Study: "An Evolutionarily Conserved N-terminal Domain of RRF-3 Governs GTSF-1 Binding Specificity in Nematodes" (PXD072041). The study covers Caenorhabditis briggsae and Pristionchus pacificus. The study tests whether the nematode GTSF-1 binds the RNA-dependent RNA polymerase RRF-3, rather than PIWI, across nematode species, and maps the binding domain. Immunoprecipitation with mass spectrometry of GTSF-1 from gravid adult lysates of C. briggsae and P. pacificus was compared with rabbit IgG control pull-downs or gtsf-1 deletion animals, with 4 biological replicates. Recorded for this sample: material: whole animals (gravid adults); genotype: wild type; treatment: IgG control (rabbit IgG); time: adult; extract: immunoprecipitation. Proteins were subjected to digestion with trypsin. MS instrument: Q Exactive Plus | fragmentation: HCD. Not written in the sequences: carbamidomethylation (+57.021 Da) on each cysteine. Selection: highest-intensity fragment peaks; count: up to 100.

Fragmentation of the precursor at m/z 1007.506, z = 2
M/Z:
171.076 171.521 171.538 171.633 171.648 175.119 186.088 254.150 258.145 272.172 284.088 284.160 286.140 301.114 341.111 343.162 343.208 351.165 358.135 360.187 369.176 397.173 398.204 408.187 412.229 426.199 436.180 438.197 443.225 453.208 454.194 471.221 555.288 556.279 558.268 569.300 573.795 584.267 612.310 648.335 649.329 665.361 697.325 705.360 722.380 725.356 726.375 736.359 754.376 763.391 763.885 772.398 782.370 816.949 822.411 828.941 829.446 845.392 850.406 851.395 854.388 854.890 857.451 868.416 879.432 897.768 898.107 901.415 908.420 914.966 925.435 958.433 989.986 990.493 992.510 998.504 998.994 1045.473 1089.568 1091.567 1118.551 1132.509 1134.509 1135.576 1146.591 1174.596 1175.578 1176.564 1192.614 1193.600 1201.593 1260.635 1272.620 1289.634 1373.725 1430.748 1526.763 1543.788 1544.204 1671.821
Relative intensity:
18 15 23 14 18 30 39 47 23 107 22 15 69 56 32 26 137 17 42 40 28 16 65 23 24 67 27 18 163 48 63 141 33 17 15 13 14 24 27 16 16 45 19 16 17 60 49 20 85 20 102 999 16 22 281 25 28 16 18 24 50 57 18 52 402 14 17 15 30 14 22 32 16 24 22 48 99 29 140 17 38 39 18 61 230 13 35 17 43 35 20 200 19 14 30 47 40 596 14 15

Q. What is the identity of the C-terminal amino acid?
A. It is arginine (R).

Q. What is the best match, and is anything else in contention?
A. GQDGLP[Oxidation]GLNGPIGPP[Oxidation]GPDAPR - 90%

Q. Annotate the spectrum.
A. y16 2+ (772.398), y16 (1543.788), y9 (879.432), y8 (822.411), y12 (1146.591), y13 (1260.635), a5 (443.225), b5 (471.221), y11 (1089.568), y3 (343.208), y2 (272.172), y16-NH3 2+ (763.885), p-NH3 2+ (998.994), b8 (754.376), int(DGL) (286.140), int(P[Oxidation]GLN) (398.204), b5-NH3 (454.194), b12 (1135.576), y7 (725.356), b3 (301.114), b9 (868.416), a8 (726.375), p-H2O 2+ (998.504), b5-H2O (453.208), y15 (1430.748), b4 (358.135), y16-NH3 (1526.763), b2 (186.088), b12-NH3 (1118.551), b13-NH3 (1175.578), y5 (555.288), b4-NH3 (341.111), b10-NH3 (908.420), y1 (175.119), y14 (1373.725), y17 2+ iso1 (829.446), y6 (612.310), y17 2+ (828.941), b9-NH3 (851.395), b6 (584.267), b3-NH3 (284.088), b10 (925.435), y10 (992.510), b8-H2O (736.359), y16-H2O 2+ (763.391), b14-NH3 (1272.620), int(P[Oxidation]G) (171.076), y18 2+ (857.451), b9-H2O (850.406), int(GLP[Oxidation]) (284.160), y19 2+ (914.966), b14 (1289.634), y12 2+ (573.795), b13-H2O (1174.596)

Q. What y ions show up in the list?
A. y1, y2, y3, y5, y6, y7, y8, y9, y10, y11, y12, y13, y14, y15, y16, y17, y18 and y19.

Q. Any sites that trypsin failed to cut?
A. No.

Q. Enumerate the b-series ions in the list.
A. b2, b3, b4, b5, b6, b8, b9, b10, b12 and b14.

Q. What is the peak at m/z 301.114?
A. m/z 301.114 is labelled b3, which refers to the first 3 residues (GQD), charge 1+.